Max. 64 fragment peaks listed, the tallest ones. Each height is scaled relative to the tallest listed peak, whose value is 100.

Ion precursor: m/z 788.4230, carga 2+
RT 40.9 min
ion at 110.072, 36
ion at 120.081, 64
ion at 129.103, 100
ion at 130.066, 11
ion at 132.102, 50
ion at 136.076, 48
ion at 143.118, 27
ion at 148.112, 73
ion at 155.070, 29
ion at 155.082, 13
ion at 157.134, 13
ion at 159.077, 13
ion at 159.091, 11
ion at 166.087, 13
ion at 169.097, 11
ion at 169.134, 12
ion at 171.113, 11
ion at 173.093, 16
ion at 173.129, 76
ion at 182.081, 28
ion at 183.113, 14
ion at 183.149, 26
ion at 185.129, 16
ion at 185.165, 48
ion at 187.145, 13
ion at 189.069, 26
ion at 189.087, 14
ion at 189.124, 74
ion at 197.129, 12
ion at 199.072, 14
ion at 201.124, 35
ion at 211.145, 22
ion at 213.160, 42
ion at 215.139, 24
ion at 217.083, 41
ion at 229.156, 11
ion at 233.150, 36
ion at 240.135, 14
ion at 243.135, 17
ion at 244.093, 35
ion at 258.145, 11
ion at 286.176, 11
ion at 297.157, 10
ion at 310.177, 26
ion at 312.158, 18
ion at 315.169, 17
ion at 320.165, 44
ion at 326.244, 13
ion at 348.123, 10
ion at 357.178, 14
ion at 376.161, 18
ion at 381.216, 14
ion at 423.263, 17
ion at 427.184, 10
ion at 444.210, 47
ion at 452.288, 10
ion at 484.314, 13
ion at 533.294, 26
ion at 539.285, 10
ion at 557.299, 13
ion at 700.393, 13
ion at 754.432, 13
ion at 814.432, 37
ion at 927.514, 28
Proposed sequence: SLNEIKEILSEMGL
Probability correct: 99%
Also possible: none
Mods: none; Chemical formula: C68H118N16O24S; Share of listed intensity explained: 31%; Protein: DNA-directed RNA polymerase subunit alpha (rpoA, A0A0K2G9L2); Precursor neutral mass: 1574.831 Da; Stretches of unproven order: S1-L2, K6-E7, L9-E11
Peak labels:
y1: 132.102
y2-H2O: 171.113
a2: 173.129
b2-H2O: 183.113
y2: 189.124
b2: 201.124
b3-H2O: 297.157
b3: 315.169
y3: 320.165
int SEM: 348.123
int LNE: 357.178
b4-NH3: 427.184
b4: 444.210
int IKEI: 484.314
b5-H2O: 539.285
b5: 557.299
b7: 814.432
b8: 927.514

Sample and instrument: The sample was sourced from Nitrospira moscoviensis. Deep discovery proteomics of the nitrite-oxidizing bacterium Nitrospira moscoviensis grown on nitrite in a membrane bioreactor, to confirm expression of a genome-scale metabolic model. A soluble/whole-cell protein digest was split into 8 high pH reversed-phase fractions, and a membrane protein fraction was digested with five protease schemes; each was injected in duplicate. Conditions of this sample: strain: M-1; genome: NZ_CP011801.1; material: cells; medium: NOB mineral salts medium with nitrite; setting: membrane bioreactor, steady state; extract: membrane protein fraction (DDM solubilised). Digested with chymotrypsin. Measured on Q Exactive.